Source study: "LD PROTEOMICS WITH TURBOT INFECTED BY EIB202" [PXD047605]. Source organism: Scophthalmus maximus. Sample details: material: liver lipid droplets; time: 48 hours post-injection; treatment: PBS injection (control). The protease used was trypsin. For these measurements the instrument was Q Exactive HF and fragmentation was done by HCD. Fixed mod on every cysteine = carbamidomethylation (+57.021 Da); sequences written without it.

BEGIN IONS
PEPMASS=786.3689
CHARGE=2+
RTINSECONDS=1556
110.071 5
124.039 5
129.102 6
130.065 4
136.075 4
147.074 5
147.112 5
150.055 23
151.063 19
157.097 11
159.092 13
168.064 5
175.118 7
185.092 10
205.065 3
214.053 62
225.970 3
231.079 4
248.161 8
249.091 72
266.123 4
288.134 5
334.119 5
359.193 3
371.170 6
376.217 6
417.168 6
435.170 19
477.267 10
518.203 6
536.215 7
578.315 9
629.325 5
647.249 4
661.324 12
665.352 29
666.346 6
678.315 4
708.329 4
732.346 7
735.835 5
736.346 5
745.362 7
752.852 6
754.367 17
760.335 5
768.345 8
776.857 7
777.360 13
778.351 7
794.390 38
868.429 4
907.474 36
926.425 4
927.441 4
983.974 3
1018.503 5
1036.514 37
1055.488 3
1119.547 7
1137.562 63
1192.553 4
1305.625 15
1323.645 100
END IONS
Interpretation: TM[Oxidation]WTELESTTQTK
Match probability: 0.99
Alternative assignments: none
Chemical formula: C66H106N16O26S
Calculated mass: 1570.7185 Da
Precursor mass error: +3.0 ppm
Bonds covered: 11 of 12
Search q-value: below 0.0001
Protein's organism: Scophthalmus maximus
Peak identities: 129.10 y1-H2O, 147.11 y1, 159.09 immonium W, 185.09 b2-CH4SO, 231.08 b2-H2O, 248.16 y2, 249.09 b2, 288.13 WT internal, 359.19 y3-NH3, 371.17 b3-CH4SO, 376.22 y3, 435.17 b3, 477.27 y4, 518.20 b4-H2O, 536.22 b4, 578.32 y5, 647.25 b5-H2O, 665.35 y6, 754.37 p-CH4SO++, 760.34 b6-H2O, 777.36 p-H2O++, 778.35 b6, 794.39 y7, 907.47 y8, 1018.50 y9-H2O, 1036.51 y9, 1119.55 y10-H2O, 1137.56 y10, 1305.63 y11-H2O, 1323.65 y11